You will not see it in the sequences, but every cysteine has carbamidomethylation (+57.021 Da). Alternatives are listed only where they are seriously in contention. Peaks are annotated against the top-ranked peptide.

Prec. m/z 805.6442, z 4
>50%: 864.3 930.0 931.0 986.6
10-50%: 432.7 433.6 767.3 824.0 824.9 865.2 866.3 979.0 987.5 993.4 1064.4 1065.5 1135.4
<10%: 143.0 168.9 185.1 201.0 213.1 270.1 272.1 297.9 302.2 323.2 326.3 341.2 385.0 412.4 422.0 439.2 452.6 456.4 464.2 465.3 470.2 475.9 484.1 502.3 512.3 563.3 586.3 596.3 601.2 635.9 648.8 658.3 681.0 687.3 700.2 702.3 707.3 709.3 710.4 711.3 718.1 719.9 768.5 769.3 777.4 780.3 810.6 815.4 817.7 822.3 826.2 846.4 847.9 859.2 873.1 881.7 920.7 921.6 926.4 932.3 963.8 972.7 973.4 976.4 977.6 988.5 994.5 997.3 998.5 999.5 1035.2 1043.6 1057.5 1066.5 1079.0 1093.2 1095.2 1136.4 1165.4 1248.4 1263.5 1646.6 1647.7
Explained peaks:
mz,ion
464.2,y4
563.3,y5 +V
710.4,y6 +F
767.3,y7 +G
864.3,y8 +P
432.7,y8(2+)
993.4,y9 +E
1064.4,y10 +A
1135.4,y11 +A
979.0,y18(2+)
270.1,b3 +PAT
341.2,b4 +A
470.2,b5 +E
601.2,b6 +M
702.3,b7 +T
1263.5,b12
824.0,b15(2+) +NRL
930.0,b17(2+) +PD
986.6,b18(2+) +I
846.4,y8-H2O
976.4,y9-NH3
323.2,b4-H2O
768.5,y7 isotope
865.2,y8 isotope
994.5,y9 isotope
1065.5,y10 isotope
Best match: PATAEMTCACAVNRLPDIIAAEPGFVTTDK
ID confidence: 0.99
Modifications: only the fixed ones
Elemental formula: C137H223N37O46S3
Monoisotopic mass: 3218.5410 Da
Intensity explained: 55%
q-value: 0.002
Protein match: 2,4-diaminopentanoate dehydrogenase C-terminal domain-containing protein (HMPREF0389_01077, D6GQV1)
Species: Filifactor alocis

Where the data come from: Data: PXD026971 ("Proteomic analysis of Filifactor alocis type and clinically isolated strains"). Sample origin: Filifactor alocis. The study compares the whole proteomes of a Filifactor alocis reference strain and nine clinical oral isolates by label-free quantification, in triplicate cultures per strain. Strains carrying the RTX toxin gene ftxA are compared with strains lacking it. Experimental condition: material: cells; medium: fastidious anaerobe agar; time: 3 days; extract: tryptic digest (PreOmics iST). Proteolysis was carried out with trypsin. Run on Orbitrap Fusion, fragmented with HCD. MS2 resolution: low (0.5 m/z tolerance).